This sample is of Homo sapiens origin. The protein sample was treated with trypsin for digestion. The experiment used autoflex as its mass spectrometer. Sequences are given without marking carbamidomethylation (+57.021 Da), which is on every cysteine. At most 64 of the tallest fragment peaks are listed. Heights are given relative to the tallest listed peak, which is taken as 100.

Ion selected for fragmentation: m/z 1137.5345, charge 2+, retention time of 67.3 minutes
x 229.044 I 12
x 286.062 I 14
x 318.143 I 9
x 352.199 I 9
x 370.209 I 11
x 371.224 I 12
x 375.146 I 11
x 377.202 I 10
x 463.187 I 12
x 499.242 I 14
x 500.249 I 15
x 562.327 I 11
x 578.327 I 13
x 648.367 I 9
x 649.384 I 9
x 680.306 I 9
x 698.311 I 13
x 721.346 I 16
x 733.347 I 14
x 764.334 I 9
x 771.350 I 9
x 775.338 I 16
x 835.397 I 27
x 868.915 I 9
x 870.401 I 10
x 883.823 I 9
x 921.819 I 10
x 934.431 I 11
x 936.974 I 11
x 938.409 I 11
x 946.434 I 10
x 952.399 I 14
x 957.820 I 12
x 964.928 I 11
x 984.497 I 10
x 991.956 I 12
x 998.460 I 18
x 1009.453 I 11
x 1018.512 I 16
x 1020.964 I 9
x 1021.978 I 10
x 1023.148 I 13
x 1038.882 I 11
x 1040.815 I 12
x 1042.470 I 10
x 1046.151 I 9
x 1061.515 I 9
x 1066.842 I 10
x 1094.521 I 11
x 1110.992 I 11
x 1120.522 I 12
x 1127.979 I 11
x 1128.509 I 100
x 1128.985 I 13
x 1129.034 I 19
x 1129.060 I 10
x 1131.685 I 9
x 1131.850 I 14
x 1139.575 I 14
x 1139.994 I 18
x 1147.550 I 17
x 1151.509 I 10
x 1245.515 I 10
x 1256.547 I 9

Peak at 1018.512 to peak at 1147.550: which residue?
Observed difference: 129.038. Matching residue: glutamate (E). Residue mass: 129.043.

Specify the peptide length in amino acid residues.
19 residues long.

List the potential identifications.
QLQEFSTAIEEYNCALTEK
Estimated confidence: 98%
Could also be: nothing close

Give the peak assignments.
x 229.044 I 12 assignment n/a
x 286.062 I 14 assignment n/a
x 318.143 I 9 assignment n/a
x 352.199 I 9 assignment b3-H2O+
x 370.209 I 11 assignment b3+
x 371.224 I 12 assignment n/a
x 375.146 I 11 assignment n/a
x 377.202 I 10 assignment y3+
x 463.187 I 12 assignment n/a
x 499.242 I 14 assignment b4+
x 500.249 I 15 assignment n/a
x 562.327 I 11 assignment n/a
x 578.327 I 13 assignment n/a
x 648.367 I 9 assignment n/a
x 649.384 I 9 assignment n/a
x 680.306 I 9 assignment n/a
x 698.311 I 13 assignment n/a
x 721.346 I 16 assignment y6+
x 733.347 I 14 assignment b6+
x 764.334 I 9 assignment n/a
x 771.350 I 9 assignment y13++
x 775.338 I 16 assignment n/a
x 835.397 I 27 assignment y7+
x 868.915 I 9 assignment n/a
x 870.401 I 10 assignment n/a
x 883.823 I 9 assignment n/a
x 921.819 I 10 assignment n/a
x 934.431 I 11 assignment n/a
x 936.974 I 11 assignment n/a
x 938.409 I 11 assignment n/a
x 946.434 I 10 assignment n/a
x 952.399 I 14 assignment n/a
x 957.820 I 12 assignment n/a
x 964.928 I 11 assignment n/a
x 984.497 I 10 assignment n/a
x 991.956 I 12 assignment n/a
x 998.460 I 18 assignment y8+
x 1009.453 I 11 assignment n/a
x 1018.512 I 16 assignment b9+
x 1020.964 I 9 assignment n/a
x 1021.978 I 10 assignment n/a
x 1023.148 I 13 assignment n/a
x 1038.882 I 11 assignment n/a
x 1040.815 I 12 assignment n/a
x 1042.470 I 10 assignment n/a
x 1046.151 I 9 assignment n/a
x 1061.515 I 9 assignment n/a
x 1066.842 I 10 assignment n/a
x 1094.521 I 11 assignment n/a
x 1110.992 I 11 assignment n/a
x 1120.522 I 12 assignment n/a
x 1127.979 I 11 assignment n/a
x 1128.509 I 100 assignment precursor-H2O++
x 1128.985 I 13 assignment n/a
x 1129.034 I 19 assignment precursor-NH3++
x 1129.060 I 10 assignment n/a
x 1131.685 I 9 assignment n/a
x 1131.850 I 14 assignment n/a
x 1139.575 I 14 assignment n/a
x 1139.994 I 18 assignment n/a
x 1147.550 I 17 assignment b10+
x 1151.509 I 10 assignment n/a
x 1245.515 I 10 assignment n/a
x 1256.547 I 9 assignment y10+

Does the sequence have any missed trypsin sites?
None were missed.

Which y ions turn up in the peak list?
y3, y6, y7, y8, y10 and y13.